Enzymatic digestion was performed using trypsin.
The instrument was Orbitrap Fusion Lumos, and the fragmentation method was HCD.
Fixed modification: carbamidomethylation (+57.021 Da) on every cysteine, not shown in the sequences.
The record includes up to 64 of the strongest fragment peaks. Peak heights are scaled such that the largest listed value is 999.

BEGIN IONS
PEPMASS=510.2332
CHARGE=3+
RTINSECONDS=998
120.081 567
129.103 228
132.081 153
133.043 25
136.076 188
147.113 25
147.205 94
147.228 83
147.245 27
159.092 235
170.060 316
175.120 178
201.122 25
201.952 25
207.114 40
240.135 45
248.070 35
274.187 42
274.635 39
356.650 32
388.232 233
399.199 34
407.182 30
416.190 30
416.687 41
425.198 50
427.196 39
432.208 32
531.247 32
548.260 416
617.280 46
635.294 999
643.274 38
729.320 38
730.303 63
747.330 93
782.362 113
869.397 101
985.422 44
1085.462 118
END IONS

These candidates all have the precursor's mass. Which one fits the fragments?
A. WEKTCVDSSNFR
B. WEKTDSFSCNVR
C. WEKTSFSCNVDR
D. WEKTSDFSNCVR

Candidate B. For the b and y ions, the match counts are 2 for A, 10 for B, 2 for C and 8 for D.

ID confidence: 99%
Peak assignments: y5 (635.294); imm F (120.081); y4 (548.260); imm W (159.092); y3 (388.232); y1 (175.120); y9 (1085.462); y6 (782.362); y7 (869.397); b6 (747.330); b6-NH3 (730.303); y5-H2O (617.280); y2 (274.187); b3-NH3 (427.196); y4++ (274.635); b5-NH3 (643.274); b6-H2O (729.320); int SC (248.070); int KTDS (432.208); imm C(cam) (133.043)